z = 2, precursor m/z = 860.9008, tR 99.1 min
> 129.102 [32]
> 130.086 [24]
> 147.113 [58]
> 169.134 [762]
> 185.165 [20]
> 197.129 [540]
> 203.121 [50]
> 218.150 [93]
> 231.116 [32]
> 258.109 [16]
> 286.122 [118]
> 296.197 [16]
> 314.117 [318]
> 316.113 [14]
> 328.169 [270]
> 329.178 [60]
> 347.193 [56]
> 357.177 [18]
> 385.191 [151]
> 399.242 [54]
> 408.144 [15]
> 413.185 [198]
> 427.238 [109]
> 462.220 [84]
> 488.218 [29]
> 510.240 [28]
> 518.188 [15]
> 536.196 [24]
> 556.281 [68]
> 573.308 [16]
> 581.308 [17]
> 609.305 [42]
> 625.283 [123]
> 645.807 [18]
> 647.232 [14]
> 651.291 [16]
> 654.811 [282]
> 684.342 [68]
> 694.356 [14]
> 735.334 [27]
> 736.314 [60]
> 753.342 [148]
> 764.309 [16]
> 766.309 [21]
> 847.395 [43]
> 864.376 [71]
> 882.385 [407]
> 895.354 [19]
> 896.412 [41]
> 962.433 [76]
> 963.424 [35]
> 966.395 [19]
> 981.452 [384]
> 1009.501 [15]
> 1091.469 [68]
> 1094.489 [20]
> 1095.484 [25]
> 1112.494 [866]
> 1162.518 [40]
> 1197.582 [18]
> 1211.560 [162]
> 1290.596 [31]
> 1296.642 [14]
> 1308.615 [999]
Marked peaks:
147.113	y1
218.150	y2
347.193	y3
462.220	y4
625.283	y5
753.342	y6
882.385	y7
981.452	y8
1112.494	y9
1211.560	y10
1308.615	y11
654.811	y11++
314.117	b3
413.185	b4
510.240	b5
609.305	b6
129.102	y1-H2O
130.086	y1-NH3
735.334	y6-H2O
736.314	y6-NH3
864.376	y7-H2O
1094.489	y9-H2O
1290.596	y11-H2O
645.807	y11-H2O++
286.122	a3
385.191	a4
581.308	a6
169.134	int VP-CO
197.129	int VP
203.121	int VM-CO
231.116	int VM
258.109	int EQ
296.197	int VPV
316.113	int DEA
328.169	int PVM
357.177	int VEQ
408.144	int YDE
427.238	int VPVM
488.218	int MVEQ
536.196	int EQYD
556.281	int PVMVE
684.342	int PVMVEQ
1095.484	y9-H2O isotope
Possible identities:
1. C(+39.99)GLVPVMVEQYDEAK [moderate]
Neutral mass: 1719.787 Da

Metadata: Species: Dicentrarchus labrax. Experimental condition: material: blood serum. Digestion of the proteins employed trypsin. For these measurements the instrument was Orbitrap Exploris 480.